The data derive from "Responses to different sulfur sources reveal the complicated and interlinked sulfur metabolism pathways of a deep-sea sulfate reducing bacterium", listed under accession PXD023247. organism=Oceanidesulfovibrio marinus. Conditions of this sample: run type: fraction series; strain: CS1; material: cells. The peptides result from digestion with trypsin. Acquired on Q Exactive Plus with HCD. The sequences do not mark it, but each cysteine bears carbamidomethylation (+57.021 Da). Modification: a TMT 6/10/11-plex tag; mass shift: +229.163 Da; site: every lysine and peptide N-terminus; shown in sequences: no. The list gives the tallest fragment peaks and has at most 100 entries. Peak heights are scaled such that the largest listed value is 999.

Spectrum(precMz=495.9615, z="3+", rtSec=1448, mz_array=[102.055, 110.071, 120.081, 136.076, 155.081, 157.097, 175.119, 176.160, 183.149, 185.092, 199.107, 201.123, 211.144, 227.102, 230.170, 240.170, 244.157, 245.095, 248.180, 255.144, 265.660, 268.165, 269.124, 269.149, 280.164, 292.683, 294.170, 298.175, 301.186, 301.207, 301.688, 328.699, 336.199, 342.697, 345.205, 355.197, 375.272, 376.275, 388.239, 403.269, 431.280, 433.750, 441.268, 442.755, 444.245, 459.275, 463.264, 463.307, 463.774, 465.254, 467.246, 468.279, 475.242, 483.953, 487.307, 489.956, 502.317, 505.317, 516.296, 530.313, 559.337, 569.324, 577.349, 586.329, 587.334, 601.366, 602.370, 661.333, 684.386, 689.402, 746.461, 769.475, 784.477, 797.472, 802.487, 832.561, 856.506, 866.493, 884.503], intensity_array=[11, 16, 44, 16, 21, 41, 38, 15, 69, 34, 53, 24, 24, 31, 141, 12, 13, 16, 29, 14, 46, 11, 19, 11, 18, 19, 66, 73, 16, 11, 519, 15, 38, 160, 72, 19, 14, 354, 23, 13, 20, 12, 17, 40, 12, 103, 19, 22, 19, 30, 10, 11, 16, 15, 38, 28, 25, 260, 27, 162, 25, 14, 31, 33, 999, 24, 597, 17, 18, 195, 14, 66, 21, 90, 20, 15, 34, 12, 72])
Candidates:
#1 GTAAGPLSPEK | 99%
Elemental formula: C60[13C]8H114N14[15N]2O20 | Mass error: +1.5 ppm | Bonds covered: 9 of 10 | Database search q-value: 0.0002 | Observed mass: 1484.863 Da | Residues whose order the peaks leave open: G1-T2
Fragment annotation:
587.334: b(5)
602.370: y(3)
301.688: y(3)++
376.275: y(1)
505.317: y(2)
689.402: y(4)
530.313: b(4)
230.170: cleaved tag
459.275: b(3)
797.472: b(7)
298.175: internal PLS
884.503: b(8)
345.205: y(4)++
183.149: internal PL-CO
769.475: a(7)
199.107: internal PE-CO
157.097: internal SP-CO
487.307: y(2)-H2O
336.199: y(4)-H2O++
856.506: a(8)
185.092: internal SP
227.102: internal PE
489.956: p-H2O+++
559.337: a(5)
502.317: a(4)
211.144: internal PL
201.123: internal LS
388.239: b(2)
784.477: y(5)-H2O
155.081: internal GP
431.280: a(3)
802.487: y(5)
292.683: y(3)-H2O++
355.197: internal GPLS
280.164: internal PLS-H2O
684.386: b(6)
441.268: b(3)-H2O
569.324: b(5)-H2O
244.157: y(2)-H2O++
866.493: b(8)-H2O
102.055: imm E
268.165: internal GPL